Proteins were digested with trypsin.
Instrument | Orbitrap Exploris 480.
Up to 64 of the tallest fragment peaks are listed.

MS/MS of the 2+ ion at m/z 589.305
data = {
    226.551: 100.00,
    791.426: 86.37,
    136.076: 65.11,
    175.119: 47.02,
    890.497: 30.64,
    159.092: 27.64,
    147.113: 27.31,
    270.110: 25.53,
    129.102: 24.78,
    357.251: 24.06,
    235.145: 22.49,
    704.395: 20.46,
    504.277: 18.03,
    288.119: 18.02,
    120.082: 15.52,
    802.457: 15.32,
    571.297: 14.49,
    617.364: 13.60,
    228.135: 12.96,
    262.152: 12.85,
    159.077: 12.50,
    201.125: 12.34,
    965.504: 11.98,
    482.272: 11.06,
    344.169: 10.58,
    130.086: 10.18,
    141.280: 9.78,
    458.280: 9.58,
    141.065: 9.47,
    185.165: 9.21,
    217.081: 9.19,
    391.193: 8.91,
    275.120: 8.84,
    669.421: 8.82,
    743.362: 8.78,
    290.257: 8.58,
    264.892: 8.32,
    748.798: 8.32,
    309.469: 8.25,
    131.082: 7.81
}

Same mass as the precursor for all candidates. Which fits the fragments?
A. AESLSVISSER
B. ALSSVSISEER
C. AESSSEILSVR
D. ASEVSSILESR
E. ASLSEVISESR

Best fit: D
Tally of matched b and y ions: 4 for A, 1 for B, 3 for C, 10 for D and 4 for E.

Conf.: 99%
Assignments:
  175.119 y1
  262.152 y2
  391.193 y3
  504.277 y4
  617.364 y5
  704.395 y6
  791.426 y7
  890.497 y8
  159.077 b2
  288.119 b3
  141.065 b2-H2O
  270.110 b3-H2O
  131.082 a2